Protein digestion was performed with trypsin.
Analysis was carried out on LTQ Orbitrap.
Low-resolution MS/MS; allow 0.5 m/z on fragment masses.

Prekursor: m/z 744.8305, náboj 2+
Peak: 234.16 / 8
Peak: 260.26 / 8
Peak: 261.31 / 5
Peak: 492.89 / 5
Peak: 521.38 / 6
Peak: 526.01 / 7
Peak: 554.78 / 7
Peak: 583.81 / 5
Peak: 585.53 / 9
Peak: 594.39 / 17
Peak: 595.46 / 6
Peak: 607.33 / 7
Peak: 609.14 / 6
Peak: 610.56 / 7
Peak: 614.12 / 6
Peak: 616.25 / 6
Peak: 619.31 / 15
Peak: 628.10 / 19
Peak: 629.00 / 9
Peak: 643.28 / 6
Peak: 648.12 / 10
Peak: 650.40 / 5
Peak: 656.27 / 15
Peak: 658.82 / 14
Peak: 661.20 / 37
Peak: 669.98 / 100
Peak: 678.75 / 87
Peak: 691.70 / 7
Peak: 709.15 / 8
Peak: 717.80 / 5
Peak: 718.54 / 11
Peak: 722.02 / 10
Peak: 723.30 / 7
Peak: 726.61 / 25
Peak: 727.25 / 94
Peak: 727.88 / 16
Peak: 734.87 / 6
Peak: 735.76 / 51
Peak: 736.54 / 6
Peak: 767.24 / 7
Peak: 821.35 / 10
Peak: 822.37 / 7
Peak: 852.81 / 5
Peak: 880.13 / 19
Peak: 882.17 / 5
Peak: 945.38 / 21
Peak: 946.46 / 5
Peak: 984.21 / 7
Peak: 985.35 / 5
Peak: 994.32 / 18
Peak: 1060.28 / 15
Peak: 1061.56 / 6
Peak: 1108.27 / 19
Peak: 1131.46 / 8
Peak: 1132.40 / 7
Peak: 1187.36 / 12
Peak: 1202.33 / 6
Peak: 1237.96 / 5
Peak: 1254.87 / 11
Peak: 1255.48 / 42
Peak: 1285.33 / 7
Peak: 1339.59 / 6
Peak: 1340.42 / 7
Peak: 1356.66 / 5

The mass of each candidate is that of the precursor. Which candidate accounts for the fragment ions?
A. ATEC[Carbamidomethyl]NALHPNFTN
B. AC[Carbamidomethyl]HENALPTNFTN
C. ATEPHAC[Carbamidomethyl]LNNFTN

ATEPHAC[Carbamidomethyl]LNNFTN (C).

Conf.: high
Fragment assignments: 678.75 [b12²⁺] | 735.76 [precursor-H2O²⁺] | 1255.48 [b11] | 880.13 [b8] | 1108.27 [b10] | 628.10 [b11²⁺] | 994.32 [b9] | 594.39 [y10²⁺] | 658.82 [y11²⁺] | 1187.36 [y10] | 722.02 [y6] | 234.16 [y2] | 709.15 [y12²⁺] | 767.24 [b7] | 609.14 [y5] | 882.17 [y7]